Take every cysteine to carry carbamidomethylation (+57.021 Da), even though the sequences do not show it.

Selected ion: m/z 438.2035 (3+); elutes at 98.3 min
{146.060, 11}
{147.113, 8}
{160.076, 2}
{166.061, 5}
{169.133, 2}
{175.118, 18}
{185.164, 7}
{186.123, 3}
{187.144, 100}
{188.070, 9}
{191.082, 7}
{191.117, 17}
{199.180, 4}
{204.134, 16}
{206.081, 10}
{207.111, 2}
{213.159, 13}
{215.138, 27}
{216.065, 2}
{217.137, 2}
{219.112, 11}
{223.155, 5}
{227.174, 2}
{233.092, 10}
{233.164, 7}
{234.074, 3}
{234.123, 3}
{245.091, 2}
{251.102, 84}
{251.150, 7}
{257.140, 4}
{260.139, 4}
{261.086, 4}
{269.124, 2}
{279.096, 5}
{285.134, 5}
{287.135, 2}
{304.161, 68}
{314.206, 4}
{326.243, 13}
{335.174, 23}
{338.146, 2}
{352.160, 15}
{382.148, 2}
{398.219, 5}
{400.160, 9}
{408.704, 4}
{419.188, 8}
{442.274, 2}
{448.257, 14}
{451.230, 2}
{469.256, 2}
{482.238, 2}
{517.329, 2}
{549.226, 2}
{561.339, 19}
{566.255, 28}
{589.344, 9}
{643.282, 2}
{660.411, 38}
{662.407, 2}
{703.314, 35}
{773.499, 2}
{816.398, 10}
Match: DYAFIHFDER (99%)
Modifications: none
Theoretical neutral mass: 1311.5884 Da
Organism: Homo sapiens
Observed mass: 1311.589 Da
Interpreted peaks: 175.118 is y(1), 251.102 is a(2), 261.086 is b(2)-H2O, 279.096 is b(2), 287.135 is y(2)-NH3, 304.161 is y(2), 352.160 is y(5)^2+, 398.219 is int(FIH), 400.160 is int(HFD), 408.704 is y(6)^2+, 419.188 is y(3), 469.256 is int(AFIH), 482.238 is y(7)^2+, 549.226 is y(4)-NH3, 566.255 is y(4), 703.314 is y(5), 816.398 is y(6)

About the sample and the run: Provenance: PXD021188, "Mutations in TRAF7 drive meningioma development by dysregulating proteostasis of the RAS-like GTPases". The sample is from Homo sapiens. Peptides were generated by digestion with trypsin. Spectra from Q Exactive HF.